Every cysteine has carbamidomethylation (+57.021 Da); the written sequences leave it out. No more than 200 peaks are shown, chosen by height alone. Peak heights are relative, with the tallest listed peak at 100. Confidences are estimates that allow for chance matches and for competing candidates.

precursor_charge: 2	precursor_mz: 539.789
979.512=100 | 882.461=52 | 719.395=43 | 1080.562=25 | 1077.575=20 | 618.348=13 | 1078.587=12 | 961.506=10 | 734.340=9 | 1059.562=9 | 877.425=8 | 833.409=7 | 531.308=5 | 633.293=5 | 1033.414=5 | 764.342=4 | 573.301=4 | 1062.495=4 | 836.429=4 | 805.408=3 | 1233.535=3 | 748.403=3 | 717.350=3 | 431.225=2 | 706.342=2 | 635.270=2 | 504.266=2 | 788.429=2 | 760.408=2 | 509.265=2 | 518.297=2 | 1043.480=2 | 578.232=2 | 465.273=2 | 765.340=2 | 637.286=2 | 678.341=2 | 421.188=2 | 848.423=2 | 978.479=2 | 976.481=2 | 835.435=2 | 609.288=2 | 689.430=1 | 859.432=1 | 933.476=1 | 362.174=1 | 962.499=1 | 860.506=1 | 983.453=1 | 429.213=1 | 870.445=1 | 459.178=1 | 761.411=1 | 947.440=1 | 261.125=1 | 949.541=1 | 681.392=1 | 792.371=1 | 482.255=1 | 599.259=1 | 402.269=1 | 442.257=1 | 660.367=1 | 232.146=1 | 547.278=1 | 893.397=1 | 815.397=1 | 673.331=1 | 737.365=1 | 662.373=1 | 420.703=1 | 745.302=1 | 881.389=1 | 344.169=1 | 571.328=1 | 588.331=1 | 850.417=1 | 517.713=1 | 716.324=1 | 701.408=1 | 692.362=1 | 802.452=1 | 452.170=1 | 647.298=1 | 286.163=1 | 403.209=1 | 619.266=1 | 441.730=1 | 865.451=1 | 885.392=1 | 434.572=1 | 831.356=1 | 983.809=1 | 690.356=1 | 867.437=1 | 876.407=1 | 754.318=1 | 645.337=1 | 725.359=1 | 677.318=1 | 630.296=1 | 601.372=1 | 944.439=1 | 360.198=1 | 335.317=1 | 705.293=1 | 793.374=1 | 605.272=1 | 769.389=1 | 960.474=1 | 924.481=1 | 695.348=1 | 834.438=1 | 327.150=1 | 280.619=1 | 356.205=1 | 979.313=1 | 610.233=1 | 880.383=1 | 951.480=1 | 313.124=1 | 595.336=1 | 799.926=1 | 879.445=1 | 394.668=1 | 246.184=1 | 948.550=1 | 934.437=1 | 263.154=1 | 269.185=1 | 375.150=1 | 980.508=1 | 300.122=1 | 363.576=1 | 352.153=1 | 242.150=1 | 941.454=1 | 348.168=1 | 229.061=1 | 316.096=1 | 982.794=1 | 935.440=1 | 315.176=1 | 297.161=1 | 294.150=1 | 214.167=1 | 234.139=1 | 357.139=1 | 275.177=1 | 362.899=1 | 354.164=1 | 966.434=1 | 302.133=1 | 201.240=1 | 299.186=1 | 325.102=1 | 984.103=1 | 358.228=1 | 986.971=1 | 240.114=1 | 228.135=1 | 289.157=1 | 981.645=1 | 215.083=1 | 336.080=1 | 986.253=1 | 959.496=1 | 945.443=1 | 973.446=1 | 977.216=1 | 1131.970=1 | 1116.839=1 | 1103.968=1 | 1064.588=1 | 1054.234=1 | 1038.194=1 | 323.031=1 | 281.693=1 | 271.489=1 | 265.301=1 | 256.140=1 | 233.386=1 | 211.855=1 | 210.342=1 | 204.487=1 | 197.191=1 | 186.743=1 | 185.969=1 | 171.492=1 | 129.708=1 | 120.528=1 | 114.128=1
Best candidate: VPYTSEGVVK (90%)
Elemental formula: C49H79N11O16
Bonds covered: 8 of 9
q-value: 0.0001
Protein's organism: Phytophthora nicotianae
Residues the ladder does not order: V9-K10
What each peak is: 246.184 [y2]; 402.269 [y4]; 531.308 [y5]; 618.348 [y6]; 719.395 [y7]; 882.461 [y8]; 441.730 [y8^2]; 979.512 [y9]; 360.198 [b3]; 677.318 [b6]; 734.340 [b7]; 833.409 [b8]; 961.506 [y9-H2O]; 716.324 [b7-H2O]; 815.397 [b8-H2O]; 706.342 [a7]; 805.408 [a8]; 1078.587 [parent]; 261.125 [int PY]; 352.153 [int YTS]; 362.174 [int PYT]; 375.150 [int TSEG]; 635.270 [int PYTSEG]; 980.508 [y9 13C]

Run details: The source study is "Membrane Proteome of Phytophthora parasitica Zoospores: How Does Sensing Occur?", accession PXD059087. Material from Phytophthora nicotianae was analysed. Digestion enzyme: trypsin. Acquisition was done on timsTOF Pro.